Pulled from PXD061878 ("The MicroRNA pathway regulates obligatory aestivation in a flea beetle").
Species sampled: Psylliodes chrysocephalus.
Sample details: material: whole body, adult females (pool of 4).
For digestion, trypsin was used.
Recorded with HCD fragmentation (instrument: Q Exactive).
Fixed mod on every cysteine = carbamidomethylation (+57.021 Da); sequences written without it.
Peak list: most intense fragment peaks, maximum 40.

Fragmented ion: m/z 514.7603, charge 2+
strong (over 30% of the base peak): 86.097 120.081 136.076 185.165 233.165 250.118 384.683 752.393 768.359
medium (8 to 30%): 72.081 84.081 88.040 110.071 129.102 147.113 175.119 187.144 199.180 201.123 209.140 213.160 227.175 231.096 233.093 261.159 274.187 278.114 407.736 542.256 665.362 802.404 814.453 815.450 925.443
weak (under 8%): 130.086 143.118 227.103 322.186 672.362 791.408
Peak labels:
ion	m/z
Imm-K-NH3	84.08
Imm-L/I	86.10
Imm-F	120.08
y1-H2O	129.10
y1-NH3	130.09
Imm-Y	136.08
y1	147.11
int. PE	227.10
int. ET	231.10
a2	233.17
b2	261.16
y6^2	384.68
y6	768.36
Interpretation: FLPETYMK - 0.90
Modifications: none
Elemental formula: C49H73N9O13S
Calculated monoisotopic mass: 1027.5049 Da
Backbone bonds with an ion: 2 of 7
From protein: Ku domain-containing protein (PSYICH_LOCUS2976, A0A9P0G8Q2)
Location: 311-318
Order not shown by the fragments: F1-L2, P3-M7